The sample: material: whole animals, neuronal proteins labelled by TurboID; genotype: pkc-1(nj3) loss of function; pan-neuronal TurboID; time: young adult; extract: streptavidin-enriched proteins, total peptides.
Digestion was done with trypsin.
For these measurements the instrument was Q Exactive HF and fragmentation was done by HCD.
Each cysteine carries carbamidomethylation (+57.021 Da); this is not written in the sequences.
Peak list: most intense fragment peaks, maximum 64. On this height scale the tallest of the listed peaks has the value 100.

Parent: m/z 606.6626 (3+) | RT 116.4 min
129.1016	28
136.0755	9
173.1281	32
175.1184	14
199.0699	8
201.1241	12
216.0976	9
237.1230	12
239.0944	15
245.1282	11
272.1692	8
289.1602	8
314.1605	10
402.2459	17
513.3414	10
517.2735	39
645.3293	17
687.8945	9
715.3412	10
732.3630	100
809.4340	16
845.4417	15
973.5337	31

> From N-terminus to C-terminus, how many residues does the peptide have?
Number of residues: 16.

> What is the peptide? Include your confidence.
* KLGLTPFSELSQDINR, very high, 99%

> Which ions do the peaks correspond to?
[(173.1281, "internal LS-CO"), (175.1184, "y1"), (201.1241, "internal LS"), (216.0976, "internal SQ"), (245.1282, "internal PF"), (289.1602, "y2"), (314.1605, "y5-H2O(2+)"), (402.2459, "y3"), (513.3414, "b5"), (517.2735, "y4"), (645.3293, "y5"), (715.3412, "y6-NH3"), (732.3630, "y6"), (845.4417, "y7"), (973.5337, "b9")]

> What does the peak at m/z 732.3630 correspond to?
Assignment for m/z 732.3630: y6, i.e. the last 6 residues (SQDINR), charge 1+.

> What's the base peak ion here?
The annotation at m/z 732.3630 is y6, which stands for the last 6 residues (SQDINR), charge 1+.

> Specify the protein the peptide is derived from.
Uncharacterized protein F13E6.1 (F13E6.1, P55326), residues 95 to 110.

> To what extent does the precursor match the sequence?
m/z (calc) = 606.6634; error = -1.3 ppm.